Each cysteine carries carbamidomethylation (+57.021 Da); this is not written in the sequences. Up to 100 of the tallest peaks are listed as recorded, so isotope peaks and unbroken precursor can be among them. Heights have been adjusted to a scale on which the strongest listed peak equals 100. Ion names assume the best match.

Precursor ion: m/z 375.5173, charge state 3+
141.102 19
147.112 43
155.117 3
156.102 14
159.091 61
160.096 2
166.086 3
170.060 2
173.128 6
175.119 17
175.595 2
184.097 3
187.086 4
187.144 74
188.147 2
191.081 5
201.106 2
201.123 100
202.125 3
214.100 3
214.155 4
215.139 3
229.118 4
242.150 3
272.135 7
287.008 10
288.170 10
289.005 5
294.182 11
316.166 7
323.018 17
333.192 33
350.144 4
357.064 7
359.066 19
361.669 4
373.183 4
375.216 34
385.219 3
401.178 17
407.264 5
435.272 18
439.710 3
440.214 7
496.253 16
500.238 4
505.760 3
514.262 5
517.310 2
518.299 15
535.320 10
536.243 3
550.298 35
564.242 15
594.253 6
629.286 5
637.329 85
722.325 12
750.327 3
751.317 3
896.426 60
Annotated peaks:
* 147.112 = y1 +K
* 333.192 = y2 +W
* 496.253 = y3 +Y
* 896.426 = y6 +RDE
* 229.118 = b2 +DI
* 385.219 = b3 +R
* 500.238 = b4 +D
* 629.286 = b5 +E
* 316.166 = y2-NH3
* 439.710 = y6-H2O++
* 201.123 = a2
* 272.135 = int. RD
* 401.178 = int. RDE
* 514.262 = int. IRDE
* 564.242 = int. RDEY
* 159.091 = W immonium
* 160.096 = W immonium iso1
* 202.125 = a2 iso1
Peptide: DIRDEYWK
Conf.: 0.99
Modifications: none; Molecular formula: C51H73N13O16; Theoretical neutral mass: 1123.5298 Da; Precursor error: +0.2 ppm; Intensity explained: 44%; Bonds covered: 6 of 7; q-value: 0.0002; Protein: Ribosomal RNA processing protein 1 homolog (rrp-1, Q18674); Stretches of unproven order: D1-I2

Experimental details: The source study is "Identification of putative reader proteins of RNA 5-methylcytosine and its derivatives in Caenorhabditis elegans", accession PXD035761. Material from Caenorhabditis elegans was analysed. Experimental condition: material: whole worm lysate, RNA bait pulldown; time: gravid adult; medium: NGM plates with E. coli HB101. Protease for the digest: trypsin. What were the spectra measured on? Q Exactive. Multiply charged fragments may be listed at their singly charged m/z, since the data were charge-deconvoluted.